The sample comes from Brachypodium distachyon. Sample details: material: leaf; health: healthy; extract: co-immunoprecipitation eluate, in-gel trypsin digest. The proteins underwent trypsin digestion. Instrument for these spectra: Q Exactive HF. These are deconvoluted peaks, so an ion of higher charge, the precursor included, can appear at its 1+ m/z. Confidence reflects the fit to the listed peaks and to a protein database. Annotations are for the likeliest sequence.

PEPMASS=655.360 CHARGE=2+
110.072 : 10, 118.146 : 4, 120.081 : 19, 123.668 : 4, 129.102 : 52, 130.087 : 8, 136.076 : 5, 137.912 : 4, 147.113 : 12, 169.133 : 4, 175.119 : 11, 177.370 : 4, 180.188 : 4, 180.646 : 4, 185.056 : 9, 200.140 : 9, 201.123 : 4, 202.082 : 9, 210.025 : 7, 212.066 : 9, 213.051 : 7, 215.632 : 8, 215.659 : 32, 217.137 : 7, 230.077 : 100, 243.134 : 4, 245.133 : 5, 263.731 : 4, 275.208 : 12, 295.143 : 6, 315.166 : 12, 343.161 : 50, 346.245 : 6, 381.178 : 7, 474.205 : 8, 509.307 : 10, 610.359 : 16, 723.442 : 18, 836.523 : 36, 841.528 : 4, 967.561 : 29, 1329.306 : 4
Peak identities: [(129.10, "y1-H2O"), (130.09, "y1-NH3"), (136.08, "imm Y"), (147.11, "y1"), (200.14, "internal-AK"), (202.08, "a2"), (212.07, "b2-H2O"), (213.05, "b2-NH3"), (217.14, "internal-LM-CO"), (230.08, "b2"), (245.13, "internal-LM"), (275.21, "y2"), (315.17, "a3"), (343.16, "b3"), (346.25, "y3"), (474.21, "b4"), (509.31, "y4"), (610.36, "y5"), (723.44, "y6"), (836.52, "y7"), (967.56, "y8")]
Best match: DNLMLITYAKK - very high
Modifications: none
Elemental formula: C59H100N14O17S
Share of listed intensity explained: 73%
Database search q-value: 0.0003
Organism: Brachypodium distachyon
Observed mass: 1308.705 Da
Residues whose order the peaks leave open: D1-N2